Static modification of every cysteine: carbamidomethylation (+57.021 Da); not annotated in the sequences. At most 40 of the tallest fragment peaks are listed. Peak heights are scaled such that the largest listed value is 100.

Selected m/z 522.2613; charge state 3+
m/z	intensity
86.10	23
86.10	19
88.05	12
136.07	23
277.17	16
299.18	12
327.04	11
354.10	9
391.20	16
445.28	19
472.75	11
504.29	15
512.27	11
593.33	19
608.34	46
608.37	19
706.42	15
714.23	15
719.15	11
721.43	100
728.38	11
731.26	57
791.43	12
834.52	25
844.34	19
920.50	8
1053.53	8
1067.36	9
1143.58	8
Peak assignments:
86.10 Imm-L/I
445.28 y4
608.34 y5
714.23 b7-NH3
721.43 y6
731.26 b7
834.52 y7
844.34 b8
Proposed peptides:
- DGDEANEIIYNLAK - 90%
Monoisotopic mass: 1563.7417 Da | Error: +13.0 ppm | Explained intensity: 52% | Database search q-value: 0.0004 | Observed mass: 1563.762 Da | Order taken from the database: D1-E7, N11-K14

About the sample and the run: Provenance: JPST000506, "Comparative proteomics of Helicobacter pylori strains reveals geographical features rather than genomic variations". Digestion of the proteins employed trypsin.